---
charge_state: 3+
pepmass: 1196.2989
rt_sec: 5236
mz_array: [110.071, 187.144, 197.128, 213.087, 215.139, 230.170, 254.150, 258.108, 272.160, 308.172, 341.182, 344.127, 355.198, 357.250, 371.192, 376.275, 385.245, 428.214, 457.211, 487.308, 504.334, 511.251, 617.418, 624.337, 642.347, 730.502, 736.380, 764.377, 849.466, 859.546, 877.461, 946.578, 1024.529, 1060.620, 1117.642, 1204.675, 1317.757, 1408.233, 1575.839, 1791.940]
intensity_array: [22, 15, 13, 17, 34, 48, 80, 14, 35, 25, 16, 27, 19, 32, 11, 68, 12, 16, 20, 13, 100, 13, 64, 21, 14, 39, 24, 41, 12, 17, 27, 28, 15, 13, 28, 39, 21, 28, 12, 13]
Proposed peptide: LTGLTSSIPDMILGHLFSQEELSGNSELIQK(tmt), 90%
Bond coverage: 14 of 30
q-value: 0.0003
Protein: Protein NDRG2 (Ndrg2, Q9QYG0)
Location: 186-216
Species: Mus musculus
Neutral mass: 3585.875 Da
What each peak is: 376.275 (y1+ +K(tmt)), 504.334 (y2+ +Q), 617.418 (y3+ +I), 730.502 (y4+ +L), 859.546 (y5+ +E), 946.578 (y6+ +S), 1060.620 (y7+ +N), 1117.642 (y8+ +G), 1204.675 (y9+ +S), 1317.757 (y10+ +L), 1575.839 (y12+ +EE), 215.139 (b2+ +LT), 272.160 (b3+ +G), 385.245 (b4+ +L), 487.308 (y2-NH3+), 197.128 (b2-H2O+), 254.150 (b3-H2O+), 642.347 (b7-H2O+), 187.144 (a2+), 357.250 (a4+), 213.087 (internal PD), 258.108 (internal QE), 308.172 (internal LGH), 344.127 (internal PDM), 457.211 (internal IPDM), 110.071 (imm H), 230.170 (cleaved tag)

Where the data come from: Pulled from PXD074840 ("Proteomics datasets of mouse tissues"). Species: Mus musculus. Recorded for this sample: strain: C57BL/6N; sex: male and female mixed in TMT set. Digest: trypsin. Instrument: Orbitrap Exploris 240, HCD.